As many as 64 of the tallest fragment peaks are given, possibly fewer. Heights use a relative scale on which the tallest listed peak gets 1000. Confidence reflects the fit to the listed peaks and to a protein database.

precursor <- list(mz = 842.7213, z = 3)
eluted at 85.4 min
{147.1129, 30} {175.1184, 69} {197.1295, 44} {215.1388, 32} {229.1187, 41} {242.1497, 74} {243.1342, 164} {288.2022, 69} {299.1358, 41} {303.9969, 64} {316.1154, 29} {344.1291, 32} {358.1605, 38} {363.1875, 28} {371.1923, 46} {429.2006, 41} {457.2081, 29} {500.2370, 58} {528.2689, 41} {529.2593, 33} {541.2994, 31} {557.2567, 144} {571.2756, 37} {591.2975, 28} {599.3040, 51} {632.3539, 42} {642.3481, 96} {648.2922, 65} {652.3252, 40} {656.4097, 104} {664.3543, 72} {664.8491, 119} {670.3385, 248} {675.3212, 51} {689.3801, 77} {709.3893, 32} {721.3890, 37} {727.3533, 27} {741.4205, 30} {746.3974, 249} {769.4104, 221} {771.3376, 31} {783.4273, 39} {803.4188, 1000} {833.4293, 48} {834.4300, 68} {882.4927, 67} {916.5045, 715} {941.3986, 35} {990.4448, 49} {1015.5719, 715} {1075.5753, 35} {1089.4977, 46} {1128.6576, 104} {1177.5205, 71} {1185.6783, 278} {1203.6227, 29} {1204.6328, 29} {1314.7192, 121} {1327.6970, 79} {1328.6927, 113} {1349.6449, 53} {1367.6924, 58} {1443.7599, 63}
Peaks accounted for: y1 = 175.1184; y5 = 648.2922; y11^2 = 675.3212; b6 = 771.3376; b8-H2O = 941.3986; y8 = 990.4448; y9 = 1089.4977; b10 = 1177.5205; y11 = 1349.6449
First choice: DHLFEESTFAPYVDNISEEQR
Probability correct: 0.90
Alternative assignments: none close
PTMs: none | Calculated monoisotopic mass: 2525.1347 Da | Mass error: +2.9 ppm | Matched intensity: 7% | Protein match: Reticulon (RTN1, E1BP30) | Protein positions: 252-272 | Neutral mass: 2525.142 Da | Order not fixed by the main ion series: D1-E6, S7-A10, P11-Y12, D14-I16, S17-Q20

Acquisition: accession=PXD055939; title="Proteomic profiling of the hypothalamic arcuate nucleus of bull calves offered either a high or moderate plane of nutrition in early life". The sample was prepared from Bos taurus. Sample conditions: material: hypothalamic arcuate nucleus. The enzyme used for digestion was trypsin. Measured on Q Exactive HF (HCD).